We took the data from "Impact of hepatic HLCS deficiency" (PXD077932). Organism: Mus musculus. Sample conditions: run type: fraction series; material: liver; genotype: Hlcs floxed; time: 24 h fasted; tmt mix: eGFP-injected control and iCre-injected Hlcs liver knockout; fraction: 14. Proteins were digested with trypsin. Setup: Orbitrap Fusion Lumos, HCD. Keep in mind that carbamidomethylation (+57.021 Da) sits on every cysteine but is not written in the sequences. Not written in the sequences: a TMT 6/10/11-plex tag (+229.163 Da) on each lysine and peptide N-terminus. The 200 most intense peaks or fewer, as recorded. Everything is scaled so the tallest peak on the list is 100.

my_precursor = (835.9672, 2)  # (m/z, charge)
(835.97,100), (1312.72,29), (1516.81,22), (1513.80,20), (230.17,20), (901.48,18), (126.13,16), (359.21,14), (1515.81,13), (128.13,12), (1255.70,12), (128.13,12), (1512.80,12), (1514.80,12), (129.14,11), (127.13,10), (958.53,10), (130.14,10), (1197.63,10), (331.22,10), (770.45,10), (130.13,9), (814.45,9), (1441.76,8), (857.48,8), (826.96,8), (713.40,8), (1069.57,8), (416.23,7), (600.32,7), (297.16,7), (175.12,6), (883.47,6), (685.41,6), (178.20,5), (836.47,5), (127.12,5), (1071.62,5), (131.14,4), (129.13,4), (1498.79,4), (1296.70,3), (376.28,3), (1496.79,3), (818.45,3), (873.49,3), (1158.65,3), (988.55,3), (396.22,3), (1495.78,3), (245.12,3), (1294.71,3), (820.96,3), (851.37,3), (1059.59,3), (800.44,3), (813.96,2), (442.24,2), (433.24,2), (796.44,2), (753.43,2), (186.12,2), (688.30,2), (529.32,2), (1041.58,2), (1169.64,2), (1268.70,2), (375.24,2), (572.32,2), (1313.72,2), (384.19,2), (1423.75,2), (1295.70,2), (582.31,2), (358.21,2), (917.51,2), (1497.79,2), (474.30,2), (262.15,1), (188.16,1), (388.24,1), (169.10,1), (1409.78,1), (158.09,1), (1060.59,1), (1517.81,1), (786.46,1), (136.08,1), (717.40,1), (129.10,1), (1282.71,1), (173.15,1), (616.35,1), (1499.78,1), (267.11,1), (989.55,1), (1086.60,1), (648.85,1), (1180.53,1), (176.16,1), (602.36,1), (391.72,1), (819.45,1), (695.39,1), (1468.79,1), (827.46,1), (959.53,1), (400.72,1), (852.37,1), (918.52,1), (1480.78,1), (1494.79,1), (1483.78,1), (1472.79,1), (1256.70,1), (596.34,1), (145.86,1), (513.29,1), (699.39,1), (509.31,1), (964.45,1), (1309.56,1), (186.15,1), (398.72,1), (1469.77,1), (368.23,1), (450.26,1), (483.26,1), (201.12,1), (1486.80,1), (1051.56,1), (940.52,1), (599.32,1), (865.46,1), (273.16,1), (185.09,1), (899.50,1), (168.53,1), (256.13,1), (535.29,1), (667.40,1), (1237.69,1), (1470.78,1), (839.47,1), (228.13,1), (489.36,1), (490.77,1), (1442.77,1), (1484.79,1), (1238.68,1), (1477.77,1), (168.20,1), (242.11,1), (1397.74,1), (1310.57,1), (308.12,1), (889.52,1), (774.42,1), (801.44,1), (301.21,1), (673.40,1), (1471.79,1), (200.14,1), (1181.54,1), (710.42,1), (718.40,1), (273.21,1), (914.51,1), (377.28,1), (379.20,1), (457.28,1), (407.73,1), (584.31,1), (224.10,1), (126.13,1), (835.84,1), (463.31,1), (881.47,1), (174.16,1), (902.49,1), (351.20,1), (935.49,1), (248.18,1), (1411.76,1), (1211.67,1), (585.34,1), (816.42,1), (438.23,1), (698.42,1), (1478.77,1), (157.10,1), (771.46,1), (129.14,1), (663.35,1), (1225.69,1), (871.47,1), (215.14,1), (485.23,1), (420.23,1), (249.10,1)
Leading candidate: EGPSLTSPAQVLSR (0.99)
Formula: C69[13C]4H124N19[15N]O24 | Bonds covered: 13 of 13 | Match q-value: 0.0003 | Taxon: Mus musculus | Precursor neutral mass: 1669.920 Da
Assignments: 175.12 (y1) | 262.15 (y2) | 375.24 (y3) | 474.30 (y4) | 602.36 (y5) | 673.40 (y6) | 770.45 (y7) | 857.48 (y8) | 958.53 (y9) | 1071.62 (y10) | 1158.65 (y11) | 1255.70 (y12) | 1312.72 (y13) | 359.21 (b1) | 416.23 (b2) | 513.29 (b3) | 600.32 (b4) | 713.40 (b5) | 814.45 (b6) | 901.48 (b7) | 1069.57 (b9) | 1197.63 (b10) | 1296.70 (b11) | 1409.78 (b12) | 158.09 (y1-NH3) | 245.12 (y2-NH3) | 358.21 (y3-NH3) | 457.28 (y4-NH3) | 585.34 (y5-NH3) | 753.43 (y7-NH3) | 839.47 (y8-H2O) | 940.52 (y9-H2O) | 1237.69 (y12-H2O) | 1294.71 (y13-H2O) | 1295.70 (y13-NH3) | 582.31 (b4-H2O) | 695.39 (b5-H2O) | 796.44 (b6-H2O) | 883.47 (b7-H2O) | 1051.56 (b9-H2O) | 331.22 (a1) | 388.24 (a2) | 572.32 (a4) | 685.41 (a5) | 786.46 (a6) | 873.49 (a7) | 1041.58 (a9) | 1169.64 (a10) | 1268.70 (a11) | 826.96 (precursor-H2O(2+)) | 835.97 (precursor(2+)) | 157.10 (int. PS-CO) | 169.10 (int. PA) | 185.09 (int. PS) | 200.14 (int. QV-CO) | 201.12 (int. SL) | 215.14 (int. LT) | 224.10 (int. GPS-H2O) | 228.13 (int. QV) | 242.11 (int. GPS) | 256.13 (int. SPA) | 297.16 (int. PAQ) | 384.19 (int. SPAQ) | 396.22 (int. PAQV) | 509.31 (int. PAQVL) | 596.34 (int. PAQVLS) | 230.17 (tag ion) | 126.13 (tag reporter) | 126.13 (tag reporter) | 127.12 (tag reporter) | 127.13 (tag reporter) | 128.13 (tag reporter) | 128.13 (tag reporter) | 129.13 (tag reporter) | 129.14 (tag reporter) | 129.14 (tag reporter) | 130.13 (tag reporter) | 130.14 (tag reporter) | 131.14 (tag reporter) | 771.46 (y7 13C) | 827.46 (precursor-H2O(2+) 13C) | 836.47 (precursor(2+) 13C) | 902.49 (b7 13C) | 959.53 (y9 13C) | 1256.70 (y12 13C) | 1313.72 (y13 13C)